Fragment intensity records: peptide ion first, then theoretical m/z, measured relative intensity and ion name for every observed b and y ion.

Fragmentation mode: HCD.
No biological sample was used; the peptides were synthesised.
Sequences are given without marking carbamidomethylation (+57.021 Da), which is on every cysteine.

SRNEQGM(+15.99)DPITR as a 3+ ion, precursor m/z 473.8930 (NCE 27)
175.119:3 y1
243.655:31 y4^2
244.117:2 b4^2
276.167:9 y2
301.169:6 y5^2
308.146:3 b5^2
336.657:6 b6^2
358.183:3 b3
374.687:6 y6^2
389.251:10 y3
403.197:3 y7^2
410.174:6 b7^2
467.688:6 b8^2
486.303:100 y4
487.226:13 b4
601.330:43 y5
615.284:23 b5
672.306:27 b6
748.366:6 y6
805.387:13 y7
819.341:5 b7
934.368:9 b8

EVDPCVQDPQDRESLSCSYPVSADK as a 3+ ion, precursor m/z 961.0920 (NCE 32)
147.113:13 y1
229.118:6 b2
262.140:13 y2
333.177:10 y3
344.145:4 b3
420.209:35 y4
601.229:7 b5
616.330:65 y6
700.297:5 b6
779.393:7 y7
799.878:8 y14^2
857.391:6 y15^2
866.425:9 y8
969.947:100 y17^2
1027.460:25 y18^2
1091.490:24 y19^2
1113.488:11 y10
1141.024:26 y20^2
1221.039:9 y21^2
1269.565:25 y22^2

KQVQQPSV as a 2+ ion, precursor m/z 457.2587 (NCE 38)
118.086:30 y1
205.118:57 y2
242.648:23 b4^2
257.161:34 b2
302.171:100 y3
306.677:6 b5^2
355.203:3 b6^2
356.229:50 b3
484.288:47 b4
612.346:54 b5
709.399:1 b6
796.431:3 b7

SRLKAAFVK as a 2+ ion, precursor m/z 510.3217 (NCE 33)
147.113:86 y1
244.140:8 b2
246.181:38 y2
278.682:2 b5^2
314.200:6 b6^2
357.224:5 b3
387.735:29 b7^2
393.250:9 y3
437.269:15 b8^2
464.287:5 y4
485.319:14 b4
535.324:5 y5
556.357:15 b5
627.394:38 b6
663.419:2 y6
774.462:100 b7
776.503:6 y7
873.531:65 b8

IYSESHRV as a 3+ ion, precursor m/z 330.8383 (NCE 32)
118.086:2 y1
206.127:12 y3^2
249.643:17 y4^2
274.187:20 y2
357.680:12 y6^2
411.246:27 y3
498.278:100 y4
580.261:6 b5
627.321:49 y5
714.353:100 y6

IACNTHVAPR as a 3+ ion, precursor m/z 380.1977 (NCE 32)
175.119:26 y1
185.128:13 b2
272.172:40 y2
290.172:32 y5^2
340.696:14 y6^2
343.209:93 y3
397.717:16 y7^2
442.277:100 y4
477.732:43 y8^2
513.251:44 y9^2
579.336:71 y5
680.384:37 y6
794.427:46 y7
954.457:2 y8